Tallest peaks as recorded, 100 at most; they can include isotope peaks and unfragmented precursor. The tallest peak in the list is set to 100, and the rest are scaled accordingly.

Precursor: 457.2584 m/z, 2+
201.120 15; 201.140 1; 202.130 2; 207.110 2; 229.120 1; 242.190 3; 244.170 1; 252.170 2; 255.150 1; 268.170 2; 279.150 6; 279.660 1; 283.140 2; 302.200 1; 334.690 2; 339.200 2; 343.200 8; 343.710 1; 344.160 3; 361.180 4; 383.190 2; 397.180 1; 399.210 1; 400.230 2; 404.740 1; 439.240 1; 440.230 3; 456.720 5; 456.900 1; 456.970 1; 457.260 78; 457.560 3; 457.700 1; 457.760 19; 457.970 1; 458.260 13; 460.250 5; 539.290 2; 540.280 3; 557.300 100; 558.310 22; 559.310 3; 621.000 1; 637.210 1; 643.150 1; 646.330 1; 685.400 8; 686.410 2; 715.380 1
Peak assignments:
- 361.180: y3 +ADR
- 460.250: y4 +V
- 557.300: y5 +P
- 279.150: y5(2+)
- 685.400: y6 +K
- 343.200: y6(2+)
- 229.120: b2 +DL
- 344.160: y3-17
- 539.290: y5-18
- 540.280: y5-17
- 334.690: y6-17(2+)
- 339.200: b3-18
- 268.170: b5-18(2+)
- 201.120: a2
- 457.260: precursor(2+)
- 383.190: int(PVAD)
- 457.760: precursor(2+) iso1
- 458.260: precursor(2+) iso2
Peptide matches:
1) DLKPVADR, 0.98
Molecular formula: C39H68N12O13 | Monoisotopic mass: 912.5029 Da | Precursor error: -0.7 ppm | Bonds covered: 4 of 7 | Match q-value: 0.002 | Observed mass: 912.502 Da

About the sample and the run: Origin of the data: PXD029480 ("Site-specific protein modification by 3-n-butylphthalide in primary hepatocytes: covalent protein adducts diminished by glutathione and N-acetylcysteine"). In terms of species, the sample is from Rattus norvegicus. enzyme=trypsin. The instrument in this experiment was Q Exactive HF-X.